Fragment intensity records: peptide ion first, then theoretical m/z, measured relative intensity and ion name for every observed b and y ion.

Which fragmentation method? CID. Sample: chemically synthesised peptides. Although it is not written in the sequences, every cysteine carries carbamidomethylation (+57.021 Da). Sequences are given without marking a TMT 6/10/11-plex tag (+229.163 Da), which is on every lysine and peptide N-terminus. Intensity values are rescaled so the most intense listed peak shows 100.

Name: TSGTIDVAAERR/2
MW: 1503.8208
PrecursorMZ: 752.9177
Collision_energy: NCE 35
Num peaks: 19
331.218 11 b1+
418.250 1 b2+
475.271 1 b3+
531.300 1 y4+
576.319 3 b4+
587.811 3 y11++
602.337 3 y5+
665.862 29 b11++
689.403 6 b5+
701.405 68 y6+
804.430 100 b6+
816.432 2 y7+
903.498 5 b7+
929.516 1 y8+
974.536 4 b8+
1045.573 4 b9+
1087.585 1 y10+
1174.615 23 y11+
1330.716 38 b11+

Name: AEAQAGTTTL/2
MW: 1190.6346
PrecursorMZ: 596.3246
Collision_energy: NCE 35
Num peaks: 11
233.150 44 y2+
334.197 33 y3+
430.250 22 b2+
492.266 22 y5+
501.287 11 b3+
563.304 56 y6+
629.346 56 b4+
700.383 33 b5+
757.404 22 b6+
858.452 89 b7+
959.500 100 b8+

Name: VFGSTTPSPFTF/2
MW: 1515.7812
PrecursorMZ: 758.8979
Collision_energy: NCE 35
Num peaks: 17
267.134 7 y2+
329.239 5 b1+
476.307 3 b2+
511.255 30 y4+
533.328 2 b3+
598.287 2 y5+
620.361 4 b4+
695.340 80 y6+
721.408 16 b5+
796.388 12 y7+
822.456 100 b6+
897.435 3 y8+
984.467 1 y9+
1006.541 56 b8+
1041.489 3 y10+
1188.557 3 y11+
1250.662 17 b10+

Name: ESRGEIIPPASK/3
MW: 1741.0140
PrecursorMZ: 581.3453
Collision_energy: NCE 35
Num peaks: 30
301.677 3 b3++
316.202 27 y4++
330.187 2 b4++
359.213 4 b1+
364.729 100 y5++
376.276 7 y1+
394.709 29 b5++
421.271 1 y6++
446.245 2 b2+
451.251 25 b6++
463.308 21 y2+
477.813 2 y7++
507.793 67 b7++
534.345 27 y3+
542.334 4 y8++
556.319 50 b8++
602.346 1 b3+
604.845 6 b9++
631.398 49 y4+
640.364 8 b10++
659.367 2 b4+
683.880 4 b11++
692.411 18 y11++
728.450 64 y5+
788.410 2 b5+
841.534 4 y6+
901.494 9 b6+
954.619 3 y7+
1014.578 51 b7+
1140.683 1 y9+